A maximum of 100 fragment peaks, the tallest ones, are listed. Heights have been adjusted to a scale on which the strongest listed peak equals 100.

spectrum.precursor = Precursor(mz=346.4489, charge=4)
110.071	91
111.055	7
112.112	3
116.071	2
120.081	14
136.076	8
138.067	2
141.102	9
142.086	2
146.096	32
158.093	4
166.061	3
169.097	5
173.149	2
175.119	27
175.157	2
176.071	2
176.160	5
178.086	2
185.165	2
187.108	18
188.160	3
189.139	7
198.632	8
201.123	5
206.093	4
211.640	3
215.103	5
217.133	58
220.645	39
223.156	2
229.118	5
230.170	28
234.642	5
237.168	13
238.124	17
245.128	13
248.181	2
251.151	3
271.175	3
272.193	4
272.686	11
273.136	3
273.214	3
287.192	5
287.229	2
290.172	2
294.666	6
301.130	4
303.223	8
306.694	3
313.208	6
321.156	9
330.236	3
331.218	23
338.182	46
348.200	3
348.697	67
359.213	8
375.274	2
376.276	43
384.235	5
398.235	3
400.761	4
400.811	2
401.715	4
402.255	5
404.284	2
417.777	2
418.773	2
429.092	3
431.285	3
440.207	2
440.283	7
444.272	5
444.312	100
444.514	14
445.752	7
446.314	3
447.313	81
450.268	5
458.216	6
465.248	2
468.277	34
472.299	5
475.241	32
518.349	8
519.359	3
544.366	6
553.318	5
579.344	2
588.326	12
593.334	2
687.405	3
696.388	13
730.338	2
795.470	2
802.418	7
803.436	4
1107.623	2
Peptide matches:
  [+229.1629]-THIDVIHYR (0.99)
Modifications: a TMT 6/10/11-plex tag on the N-terminus | Monoisotopic mass: 1381.7669 Da | Precursor error: -0.3 ppm | Bond coverage: 8 of 8 | Residues whose order the peaks leave open: none
Peaks accounted for: [(110.071, "immonium H"), (136.076, "immonium Y"), (158.093, "y1-NH3"), (175.119, "y1"), (230.170, "cleaved tag"), (234.642, "b2(2+)"), (238.124, "y3(2+)"), (294.666, "y4(2+)"), (303.223, "a1"), (321.156, "y2-NH3"), (331.218, "b1"), (338.182, "y2"), (348.697, "b4(2+)"), (398.235, "b5(2+)"), (401.715, "y6(2+)"), (440.283, "a2"), (450.268, "b2-H2O"), (458.216, "y3-NH3"), (465.248, "internal HIDV"), (468.277, "b2"), (475.241, "y3"), (588.326, "y4"), (696.388, "b4"), (802.418, "y6")]

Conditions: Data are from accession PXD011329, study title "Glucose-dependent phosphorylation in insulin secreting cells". The sample comes from Rattus norvegicus. Sample details: strain: INS-1E; material: cell lysate; medium: Krebs-Ringer bicarbonate HEPES buffer; multiplexed conditions: high glucose 16.7 mM and low glucose 2.5 mM at 5, 30 and 60 min. Digested with trypsin. Spectra were acquired on LTQ Orbitrap Elite.